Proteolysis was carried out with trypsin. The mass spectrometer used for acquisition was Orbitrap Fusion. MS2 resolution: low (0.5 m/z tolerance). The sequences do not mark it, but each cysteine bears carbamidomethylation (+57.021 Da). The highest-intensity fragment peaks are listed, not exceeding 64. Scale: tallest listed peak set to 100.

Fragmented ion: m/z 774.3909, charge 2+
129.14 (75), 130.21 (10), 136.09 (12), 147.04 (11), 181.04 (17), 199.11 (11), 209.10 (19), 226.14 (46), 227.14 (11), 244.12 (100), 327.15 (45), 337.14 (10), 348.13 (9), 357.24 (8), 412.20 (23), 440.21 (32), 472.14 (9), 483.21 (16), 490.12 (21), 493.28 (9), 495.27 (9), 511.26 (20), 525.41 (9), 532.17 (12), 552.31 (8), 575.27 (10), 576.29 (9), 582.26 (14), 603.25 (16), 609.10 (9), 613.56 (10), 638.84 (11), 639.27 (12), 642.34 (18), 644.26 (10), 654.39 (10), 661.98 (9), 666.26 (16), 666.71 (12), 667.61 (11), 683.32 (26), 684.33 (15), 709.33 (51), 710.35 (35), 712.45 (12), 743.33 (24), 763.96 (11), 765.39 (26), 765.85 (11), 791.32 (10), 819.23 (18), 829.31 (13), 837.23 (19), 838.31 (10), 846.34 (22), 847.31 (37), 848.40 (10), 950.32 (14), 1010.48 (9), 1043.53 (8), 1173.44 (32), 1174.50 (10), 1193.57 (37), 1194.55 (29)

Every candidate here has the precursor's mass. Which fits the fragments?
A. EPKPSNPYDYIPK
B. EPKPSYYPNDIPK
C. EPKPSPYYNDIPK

B.

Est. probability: 99%
Assigned peaks:
129.14: y1-H2O
136.09: imm(Y)
147.04: y1
199.11: a2
209.10: b2-H2O
226.14: y2-H2O
244.12: y2
327.15: a3
337.14: b3-H2O
357.24: y3
472.14: y4
511.26: a5
666.26: y6-NH3
683.32: y6
765.39: parent-H2O^2
846.34: y7
847.31: b7-H2O
848.40: b7-H2O M+1
1173.44: b10-H2O
1193.57: y10
1194.55: y10 M+1